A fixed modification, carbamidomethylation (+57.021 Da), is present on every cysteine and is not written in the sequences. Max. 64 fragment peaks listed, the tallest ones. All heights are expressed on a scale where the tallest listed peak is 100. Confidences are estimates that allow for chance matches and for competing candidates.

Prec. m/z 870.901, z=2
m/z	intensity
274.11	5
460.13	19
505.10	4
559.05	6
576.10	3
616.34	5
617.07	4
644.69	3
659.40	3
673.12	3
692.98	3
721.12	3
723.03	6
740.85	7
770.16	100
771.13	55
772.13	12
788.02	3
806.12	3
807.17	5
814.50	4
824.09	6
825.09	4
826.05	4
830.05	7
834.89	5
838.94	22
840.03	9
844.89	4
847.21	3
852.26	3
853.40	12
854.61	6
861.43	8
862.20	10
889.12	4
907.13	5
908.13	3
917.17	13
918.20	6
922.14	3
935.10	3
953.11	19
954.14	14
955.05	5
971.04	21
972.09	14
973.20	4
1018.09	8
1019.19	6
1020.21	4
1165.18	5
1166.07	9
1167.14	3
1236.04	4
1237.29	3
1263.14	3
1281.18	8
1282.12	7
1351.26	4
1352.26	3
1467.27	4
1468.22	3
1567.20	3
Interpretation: LFEDAM(ox)TM(ox)PGGVGEVR 99%
Modified residues: oxidation on M6 and oxidation on M8 | Formula: C73H117N19O26S2 | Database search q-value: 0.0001 | Neutral mass: 1739.787 Da | Order not fixed by the main ion series: L1-E3, G13-E14, V15-R16
Peak labels:
274.11	5	?
460.13	19	y4
505.10	4	b4
559.05	6	y5
576.10	3	b5
616.34	5	?
617.07	4	?
644.69	3	?
659.40	3	?
673.12	3	y7
692.98	3	?
721.12	3	?
723.03	6	b6
740.85	7	?
770.16	100	y8
771.13	55	y8 isotope
772.13	12	?
788.02	3	?
806.12	3	b7-H2O
807.17	5	?
814.50	4	?
824.09	6	b7
825.09	4	b7 isotope
826.05	4	?
830.05	7	?
834.89	5	?
838.94	22	?
840.03	9	?
844.89	4	?
847.21	3	?
852.26	3	?
853.40	12	?
854.61	6	?
861.43	8	?
862.20	10	?
889.12	4	?
907.13	5	?
908.13	3	?
917.17	13	y9
918.20	6	y9 isotope
922.14	3	?
935.10	3	?
953.11	19	b8-H2O
954.14	14	b8-H2O isotope
955.05	5	?
971.04	21	b8
972.09	14	b8 isotope
973.20	4	?
1018.09	8	y10
1019.19	6	y10 isotope
1020.21	4	?
1165.18	5	?
1166.07	9	?
1167.14	3	?
1236.04	4	?
1237.29	3	?
1263.14	3	?
1281.18	8	b12
1282.12	7	b12 isotope
1351.26	4	y13
1352.26	3	y13 isotope
1467.27	4	b14
1468.22	3	b14 isotope
1567.20	3	?

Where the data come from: The digesting enzyme was trypsin. The peptide ions were fragmented by CID. MS2 resolution: low (0.5 m/z tolerance).